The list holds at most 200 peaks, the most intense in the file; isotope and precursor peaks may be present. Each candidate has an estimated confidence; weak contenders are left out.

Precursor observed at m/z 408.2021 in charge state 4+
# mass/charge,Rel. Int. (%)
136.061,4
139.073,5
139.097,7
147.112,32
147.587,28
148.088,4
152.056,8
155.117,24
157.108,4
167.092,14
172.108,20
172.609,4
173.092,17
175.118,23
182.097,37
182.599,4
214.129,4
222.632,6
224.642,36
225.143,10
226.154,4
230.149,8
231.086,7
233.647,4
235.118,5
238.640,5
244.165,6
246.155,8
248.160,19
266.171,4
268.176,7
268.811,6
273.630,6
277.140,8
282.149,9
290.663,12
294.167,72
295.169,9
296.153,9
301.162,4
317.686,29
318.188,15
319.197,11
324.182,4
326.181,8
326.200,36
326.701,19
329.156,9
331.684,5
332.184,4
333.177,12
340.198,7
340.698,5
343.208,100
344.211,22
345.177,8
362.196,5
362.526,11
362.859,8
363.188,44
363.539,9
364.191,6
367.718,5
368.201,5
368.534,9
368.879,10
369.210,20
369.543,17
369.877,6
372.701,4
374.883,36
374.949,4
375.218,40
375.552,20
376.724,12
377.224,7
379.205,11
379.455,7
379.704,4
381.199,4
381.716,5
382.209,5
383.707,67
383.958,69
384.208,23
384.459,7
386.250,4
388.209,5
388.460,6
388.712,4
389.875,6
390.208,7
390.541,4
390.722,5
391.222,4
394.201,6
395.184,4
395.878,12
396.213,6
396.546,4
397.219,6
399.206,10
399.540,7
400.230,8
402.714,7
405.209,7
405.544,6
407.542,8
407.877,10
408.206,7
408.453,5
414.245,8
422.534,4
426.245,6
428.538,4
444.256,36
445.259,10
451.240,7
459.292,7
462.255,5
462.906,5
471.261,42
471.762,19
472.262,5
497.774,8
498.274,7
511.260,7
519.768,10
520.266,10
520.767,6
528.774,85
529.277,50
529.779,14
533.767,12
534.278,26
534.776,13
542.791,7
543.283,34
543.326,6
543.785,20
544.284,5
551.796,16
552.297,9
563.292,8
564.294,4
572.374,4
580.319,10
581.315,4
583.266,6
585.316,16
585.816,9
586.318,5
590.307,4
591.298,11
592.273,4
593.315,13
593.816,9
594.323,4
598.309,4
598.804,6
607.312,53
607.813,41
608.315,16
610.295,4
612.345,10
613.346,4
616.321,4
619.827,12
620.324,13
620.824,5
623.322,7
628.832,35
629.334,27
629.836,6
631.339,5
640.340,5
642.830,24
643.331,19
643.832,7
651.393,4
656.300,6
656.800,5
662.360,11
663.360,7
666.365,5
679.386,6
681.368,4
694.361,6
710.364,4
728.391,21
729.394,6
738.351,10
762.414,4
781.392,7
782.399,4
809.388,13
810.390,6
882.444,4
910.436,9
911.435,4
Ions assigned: 147.112 [y1], 248.160 [y2], 319.197 [y3], 631.339 [y6], 728.391 [y7], 471.261 [y9^2], 528.774 [y10^2], 585.316 [y11^2], 294.167 [b2], 147.587 [b2^2], 231.086 [b3^2], 592.273 [b10^2], 395.184 [b10^3], 656.300 [b11^2], 230.149 [y2-H2O], 462.255 [y9-H2O^2], 519.768 [y10-H2O^2], 520.266 [y10-NH3^2], 619.827 [y12-H3PO4^2], 277.140 [b2-NH3], 139.073 [b2-NH3^2], 363.188 [b3-H3PO4], 182.097 [b3-H3PO4^2], 238.640 [b4-H3PO4^2], 591.298 [b5-H3PO4], 296.153 [b5-H3PO4^2], 402.714 [b7-H3PO4^2], 451.240 [b8-H3PO4^2], 543.283 [b10-H3PO4^2], 583.266 [b10-H2O^2], 607.312 [b11-H3PO4^2], 642.830 [b12-H3PO4^2], 266.171 [a2], 383.707 [precursor-H3PO4^4], 408.206 [precursor^4], 173.092 [internal-AT], 214.129 [internal-GR], 282.149 [internal-PPS], 329.156 [internal-DGR], 148.088 [b2^2 13C], 182.599 [b3-H3PO4^2 13C], 295.169 [b2 13C], 364.191 [b3-H3PO4 13C], 383.958 [precursor-H3PO4^4 13C], 384.208 [precursor-H3PO4^4 13C2], 384.459 [precursor-H3PO4^4 13C3], 408.453 [precursor^4 13C], 471.762 [y9^2 13C], 472.262 [y9^2 13C2], 520.767 [y10-NH3^2 13C], 529.277 [y10^2 13C], 529.779 [y10^2 13C2], 543.785 [b10-H3PO4^2 13C], 544.284 [b10-H3PO4^2 13C2], 585.816 [y11^2 13C], 586.318 [y11^2 13C2], 607.813 [b11-H3PO4^2 13C], 608.315 [b11-H3PO4^2 13C2], 620.324 [y12-H3PO4^2 13C], 620.824 [y12-H3PO4^2 13C2], 643.331 [b12-H3PO4^2 13C], 643.832 [b12-H3PO4^2 13C2], 656.800 [b11^2 13C], 729.394 [y7 13C]
Match: RHS(ph)IDGRPPSQATK, 0.99
Mods: phosphorylation on S3; Calculated monoisotopic mass: 1628.7784 Da; Precursor error: +0.5 ppm; Share of listed intensity explained: 45%; Bond coverage: 10 of 13

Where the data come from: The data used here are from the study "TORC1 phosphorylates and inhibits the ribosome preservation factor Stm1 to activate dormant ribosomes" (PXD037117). The study covers Saccharomyces cerevisiae and Homo sapiens. Conditions of this sample: extract: phosphopeptides (Fe(III)-IMAC enrichment). Instrument = Orbitrap Fusion Lumos.